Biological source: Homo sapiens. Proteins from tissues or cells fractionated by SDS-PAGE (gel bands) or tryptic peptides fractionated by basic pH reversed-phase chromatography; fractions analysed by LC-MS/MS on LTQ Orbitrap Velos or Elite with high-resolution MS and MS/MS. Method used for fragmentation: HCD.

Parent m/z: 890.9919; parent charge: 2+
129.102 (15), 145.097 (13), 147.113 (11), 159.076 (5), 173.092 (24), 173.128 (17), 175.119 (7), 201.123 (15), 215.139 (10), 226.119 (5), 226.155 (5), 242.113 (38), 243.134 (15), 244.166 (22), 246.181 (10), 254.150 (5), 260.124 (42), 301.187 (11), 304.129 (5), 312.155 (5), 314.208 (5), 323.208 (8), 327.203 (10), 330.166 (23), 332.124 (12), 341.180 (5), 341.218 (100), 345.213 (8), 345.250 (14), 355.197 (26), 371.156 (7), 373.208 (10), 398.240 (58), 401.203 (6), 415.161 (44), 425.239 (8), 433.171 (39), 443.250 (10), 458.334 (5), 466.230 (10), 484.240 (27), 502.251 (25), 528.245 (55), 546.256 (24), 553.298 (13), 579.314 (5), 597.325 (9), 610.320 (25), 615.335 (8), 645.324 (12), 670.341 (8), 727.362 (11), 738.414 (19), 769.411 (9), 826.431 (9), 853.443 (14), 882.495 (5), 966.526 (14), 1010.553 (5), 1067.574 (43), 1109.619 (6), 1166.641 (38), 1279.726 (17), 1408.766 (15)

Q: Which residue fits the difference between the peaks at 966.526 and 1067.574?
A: Observed difference: 101.048. Matching residue: threonine (T). Residue mass: 101.048.

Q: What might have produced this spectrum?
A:
1. TASIEIVTLDKPDPPKG	99%

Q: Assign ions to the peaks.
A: [(145.10, "a2"), (159.08, "internal-AS"), (173.09, "b2"), (173.13, "internal-SI-CO"), (201.12, "internal-SI"), (215.14, "internal-TL"), (226.16, "internal-KP"), (242.11, "b3-H2O"), (243.13, "internal-IE"), (260.12, "b3"), (301.19, "y3"), (312.16, "internal-SIE-H2O"), (314.21, "internal-IVT"), (323.21, "internal-PPK"), (330.17, "internal-SIE"), (341.18, "internal-DKP"), (345.21, "a4"), (355.20, "b4-H2O"), (373.21, "b4"), (398.24, "y4"), (401.20, "internal-ASIE"), (443.25, "internal-SIEI"), (484.24, "b5-H2O"), (502.25, "b5"), (597.33, "b6-H2O"), (610.32, "y6"), (615.34, "b6"), (738.41, "y7"), (853.44, "y8"), (966.53, "y9"), (1067.57, "y10"), (1166.64, "y11"), (1279.73, "y12"), (1408.77, "y13")]

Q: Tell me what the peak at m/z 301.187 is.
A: mz=301.187; ion=y3; description=the last 3 residues (PKG), charge 1+

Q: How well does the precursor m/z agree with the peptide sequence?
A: By calculation the m/z is 890.9882, which means an error of +4.2 ppm.